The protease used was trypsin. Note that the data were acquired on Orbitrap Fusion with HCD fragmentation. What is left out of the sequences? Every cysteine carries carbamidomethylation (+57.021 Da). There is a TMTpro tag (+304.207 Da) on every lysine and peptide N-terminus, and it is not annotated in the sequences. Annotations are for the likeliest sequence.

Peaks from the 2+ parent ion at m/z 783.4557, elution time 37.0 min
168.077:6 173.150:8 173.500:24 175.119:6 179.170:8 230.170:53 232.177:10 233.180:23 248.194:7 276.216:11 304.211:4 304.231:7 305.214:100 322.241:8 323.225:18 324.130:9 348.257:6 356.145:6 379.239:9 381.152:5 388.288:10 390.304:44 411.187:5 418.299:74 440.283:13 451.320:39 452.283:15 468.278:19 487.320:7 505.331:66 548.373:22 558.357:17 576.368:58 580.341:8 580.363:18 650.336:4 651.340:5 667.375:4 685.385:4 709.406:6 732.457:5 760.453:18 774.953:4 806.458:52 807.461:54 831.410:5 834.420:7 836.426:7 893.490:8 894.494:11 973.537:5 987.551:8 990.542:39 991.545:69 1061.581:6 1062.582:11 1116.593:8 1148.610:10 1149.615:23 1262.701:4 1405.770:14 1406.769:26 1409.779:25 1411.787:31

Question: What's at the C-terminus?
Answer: It is lysine (K).

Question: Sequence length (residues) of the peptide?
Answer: 9 residues.

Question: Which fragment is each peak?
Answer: y1 451.32 | y2 580.36 | y3 709.41 | y4 806.46 | y5 893.49 | y6 990.54 | y7 1061.58 | y8 1148.61 | b1 418.30 | b2 505.33 | b3 576.37 | b5 760.45 | b2-H2O 487.32 | b3-H2O 558.36 | a1 390.30 | a3 548.37 | a5 732.46 | int PEE 356.15 | int PSPE 411.19 | intact tag 305.21

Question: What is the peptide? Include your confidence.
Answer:
  ISAPSPEEK 99%

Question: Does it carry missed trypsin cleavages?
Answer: Missed cleavages: none.